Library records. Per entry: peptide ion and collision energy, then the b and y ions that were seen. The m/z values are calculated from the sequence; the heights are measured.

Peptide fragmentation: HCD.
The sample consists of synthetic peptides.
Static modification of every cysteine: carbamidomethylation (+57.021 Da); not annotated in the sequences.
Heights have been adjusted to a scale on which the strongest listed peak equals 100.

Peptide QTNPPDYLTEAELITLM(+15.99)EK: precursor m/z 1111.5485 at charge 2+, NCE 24
230.114, 6 = b2
344.156, 6 = b3
423.191, 3 = y3
637.323, 16 = y5
863.491, 3 = y7
939.974, 100 = y16²⁺
992.533, 6 = y8
996.995, 22 = y17²⁺
1192.613, 3 = y10
1293.661, 12 = y11
1406.745, 6 = y12
1569.808, 6 = y13
1781.888, 6 = y15
1878.941, 9 = y16

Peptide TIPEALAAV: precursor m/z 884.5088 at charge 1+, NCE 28
189.123, 2 = y2
215.139, 3 = b2
260.160, 3 = y3
373.245, 3 = y4
441.234, 2 = b4
444.282, 4 = y5
512.271, 20 = b5
625.356, 15 = b6
670.377, 100 = y7
696.393, 13 = b7
767.430, 8 = b8

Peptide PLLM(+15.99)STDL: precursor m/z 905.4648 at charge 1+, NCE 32
211.144, 100 = b2
247.129, 12 = y2
324.228, 78 = b3
435.209, 10 = y4
471.264, 84 = b4
558.296, 21 = b5
582.244, 21 = y5
659.343, 9 = b6
695.328, 10 = y6
774.370, 47 = b7